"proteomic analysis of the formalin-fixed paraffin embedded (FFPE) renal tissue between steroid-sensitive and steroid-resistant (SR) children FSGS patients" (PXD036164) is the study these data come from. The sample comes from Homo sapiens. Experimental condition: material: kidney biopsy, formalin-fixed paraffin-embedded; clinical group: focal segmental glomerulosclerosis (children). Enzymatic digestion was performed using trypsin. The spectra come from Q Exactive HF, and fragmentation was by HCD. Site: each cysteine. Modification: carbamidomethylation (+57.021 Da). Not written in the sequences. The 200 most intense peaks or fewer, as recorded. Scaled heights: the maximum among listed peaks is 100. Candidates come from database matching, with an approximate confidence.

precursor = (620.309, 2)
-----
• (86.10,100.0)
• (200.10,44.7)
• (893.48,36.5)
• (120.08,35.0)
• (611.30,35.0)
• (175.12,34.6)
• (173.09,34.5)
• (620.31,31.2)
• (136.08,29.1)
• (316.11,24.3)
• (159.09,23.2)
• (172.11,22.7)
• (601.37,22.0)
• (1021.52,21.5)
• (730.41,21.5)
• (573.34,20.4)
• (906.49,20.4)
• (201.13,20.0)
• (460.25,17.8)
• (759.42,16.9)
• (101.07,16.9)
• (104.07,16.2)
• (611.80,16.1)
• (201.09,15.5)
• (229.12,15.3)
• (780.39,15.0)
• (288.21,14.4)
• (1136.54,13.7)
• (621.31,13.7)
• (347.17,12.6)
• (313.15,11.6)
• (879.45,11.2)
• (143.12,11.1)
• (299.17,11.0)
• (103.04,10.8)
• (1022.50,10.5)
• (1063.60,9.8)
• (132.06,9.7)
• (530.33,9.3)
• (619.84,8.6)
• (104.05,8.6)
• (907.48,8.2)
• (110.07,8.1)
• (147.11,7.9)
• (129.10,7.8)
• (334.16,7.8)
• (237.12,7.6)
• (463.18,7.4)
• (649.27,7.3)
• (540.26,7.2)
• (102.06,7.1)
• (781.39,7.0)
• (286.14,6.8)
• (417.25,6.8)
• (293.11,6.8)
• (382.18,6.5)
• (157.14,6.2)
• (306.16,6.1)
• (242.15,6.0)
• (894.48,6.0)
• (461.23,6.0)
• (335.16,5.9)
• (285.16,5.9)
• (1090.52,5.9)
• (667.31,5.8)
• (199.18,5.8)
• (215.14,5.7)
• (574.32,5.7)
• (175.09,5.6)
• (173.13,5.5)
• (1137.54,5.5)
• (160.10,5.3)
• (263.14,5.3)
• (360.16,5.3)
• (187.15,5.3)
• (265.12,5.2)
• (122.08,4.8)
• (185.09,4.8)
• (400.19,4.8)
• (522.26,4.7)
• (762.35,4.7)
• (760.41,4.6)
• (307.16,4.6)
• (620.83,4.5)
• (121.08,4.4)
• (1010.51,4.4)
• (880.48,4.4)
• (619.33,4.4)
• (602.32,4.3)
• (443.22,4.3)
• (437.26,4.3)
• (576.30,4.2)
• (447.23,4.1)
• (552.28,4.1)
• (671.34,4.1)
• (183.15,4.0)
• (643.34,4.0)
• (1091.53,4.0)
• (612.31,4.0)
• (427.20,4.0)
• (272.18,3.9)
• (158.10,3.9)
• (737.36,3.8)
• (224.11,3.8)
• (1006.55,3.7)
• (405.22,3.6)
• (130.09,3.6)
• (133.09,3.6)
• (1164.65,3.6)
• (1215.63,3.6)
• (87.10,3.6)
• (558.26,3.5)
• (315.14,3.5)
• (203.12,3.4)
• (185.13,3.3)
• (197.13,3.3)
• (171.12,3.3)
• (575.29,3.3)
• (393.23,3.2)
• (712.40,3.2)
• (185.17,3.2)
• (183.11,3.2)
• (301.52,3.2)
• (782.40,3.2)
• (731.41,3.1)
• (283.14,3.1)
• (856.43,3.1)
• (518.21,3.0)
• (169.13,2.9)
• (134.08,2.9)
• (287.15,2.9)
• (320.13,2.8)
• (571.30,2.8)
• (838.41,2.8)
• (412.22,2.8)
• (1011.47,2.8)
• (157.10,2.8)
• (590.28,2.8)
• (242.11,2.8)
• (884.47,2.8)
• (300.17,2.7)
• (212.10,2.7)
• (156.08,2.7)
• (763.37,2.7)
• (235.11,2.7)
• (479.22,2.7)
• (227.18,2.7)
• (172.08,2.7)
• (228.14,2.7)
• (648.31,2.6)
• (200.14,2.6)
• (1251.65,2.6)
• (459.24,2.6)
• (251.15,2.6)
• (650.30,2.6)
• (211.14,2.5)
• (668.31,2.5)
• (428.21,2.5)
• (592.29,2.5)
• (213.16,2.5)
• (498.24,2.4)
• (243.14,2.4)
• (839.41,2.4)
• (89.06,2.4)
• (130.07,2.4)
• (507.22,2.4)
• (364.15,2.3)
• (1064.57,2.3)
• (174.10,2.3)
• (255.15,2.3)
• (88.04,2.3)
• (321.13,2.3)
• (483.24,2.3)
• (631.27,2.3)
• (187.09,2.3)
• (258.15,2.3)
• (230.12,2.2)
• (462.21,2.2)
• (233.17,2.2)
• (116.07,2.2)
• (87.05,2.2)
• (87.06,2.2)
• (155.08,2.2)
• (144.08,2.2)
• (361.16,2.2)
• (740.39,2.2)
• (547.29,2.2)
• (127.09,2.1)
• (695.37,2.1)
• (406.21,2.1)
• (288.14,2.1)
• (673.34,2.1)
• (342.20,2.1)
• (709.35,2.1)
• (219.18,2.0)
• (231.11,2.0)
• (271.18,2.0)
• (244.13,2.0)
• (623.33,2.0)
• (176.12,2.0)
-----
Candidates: not identified